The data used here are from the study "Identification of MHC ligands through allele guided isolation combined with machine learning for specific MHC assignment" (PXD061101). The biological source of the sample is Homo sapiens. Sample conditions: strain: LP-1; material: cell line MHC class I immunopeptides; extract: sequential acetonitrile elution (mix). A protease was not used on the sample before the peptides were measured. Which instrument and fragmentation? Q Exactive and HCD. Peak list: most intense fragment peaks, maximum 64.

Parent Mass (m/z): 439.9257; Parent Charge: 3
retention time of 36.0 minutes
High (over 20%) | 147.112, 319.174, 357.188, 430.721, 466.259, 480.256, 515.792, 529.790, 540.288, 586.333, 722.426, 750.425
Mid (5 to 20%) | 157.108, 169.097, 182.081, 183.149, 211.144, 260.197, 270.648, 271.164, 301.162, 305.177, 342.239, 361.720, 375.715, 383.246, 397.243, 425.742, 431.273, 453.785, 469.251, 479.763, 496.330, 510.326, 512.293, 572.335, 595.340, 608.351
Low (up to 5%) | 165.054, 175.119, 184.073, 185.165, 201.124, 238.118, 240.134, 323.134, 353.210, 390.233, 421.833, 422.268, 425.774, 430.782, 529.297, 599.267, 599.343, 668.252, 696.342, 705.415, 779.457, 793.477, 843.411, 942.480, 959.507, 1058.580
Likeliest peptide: RIRDGDFVVLK (99%)
Modifications: none
Precursor mass error: -0.9 ppm
Observed mass: 1316.755 Da
Order taken from the database: R1-D4, G5-D6
Annotation: y1 (147.112), y2 (260.197), b4 2+ (271.164), y3-NH3 (342.239), b6 2+ (357.188), b7 2+ (430.721), b8 2+ (480.256), y9-H2O 2+ (515.792), b9 2+ (529.790), y10-H2O 2+ (572.335), b10 2+ (586.333), b6-NH3 (696.342), b7-NH3 (843.411), b8-NH3 (942.480), b8 (959.507), b9 (1058.580)